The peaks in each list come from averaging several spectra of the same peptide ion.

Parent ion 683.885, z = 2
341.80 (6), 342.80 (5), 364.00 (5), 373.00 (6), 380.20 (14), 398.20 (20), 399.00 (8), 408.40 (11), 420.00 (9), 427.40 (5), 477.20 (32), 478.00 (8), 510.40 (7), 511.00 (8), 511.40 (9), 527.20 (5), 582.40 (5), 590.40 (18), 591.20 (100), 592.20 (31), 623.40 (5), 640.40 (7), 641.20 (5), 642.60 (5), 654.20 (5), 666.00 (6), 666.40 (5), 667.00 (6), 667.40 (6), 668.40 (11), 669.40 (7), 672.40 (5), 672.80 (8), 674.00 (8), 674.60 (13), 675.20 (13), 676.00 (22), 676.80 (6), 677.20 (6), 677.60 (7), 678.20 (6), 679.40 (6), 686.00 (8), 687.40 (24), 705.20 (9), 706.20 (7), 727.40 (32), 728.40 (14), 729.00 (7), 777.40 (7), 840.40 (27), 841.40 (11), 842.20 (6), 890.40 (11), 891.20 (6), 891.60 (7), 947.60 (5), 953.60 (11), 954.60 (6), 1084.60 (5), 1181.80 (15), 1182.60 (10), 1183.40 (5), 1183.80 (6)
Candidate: GKPMIIHLGGTSR
Match probability: 0.99
Mods: none; Chemical formula: C59H103N19O16S; Matched intensity: 47%; Stretches of unproven order: G1-K2, G10-R13
Ion assignments: 420.00 (y4), 477.20 (y5), 590.40 (y6), 727.40 (y7), 840.40 (y8), 953.60 (y9), 1084.60 (y10), 1181.80 (y11), 591.20 (y11^2+), 527.20 (b5), 640.40 (b6), 777.40 (b7), 890.40 (b8), 947.60 (b9), 510.40 (b5-17), 623.40 (b6-17), 675.20 (precursor-18^2+), 728.40 (y7 isotope), 841.40 (y8 isotope), 954.60 (y9 isotope)

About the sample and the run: The biological source of the sample is Danio rerio. Ions fragmented via CID. Fragment tolerance: 0.5 m/z.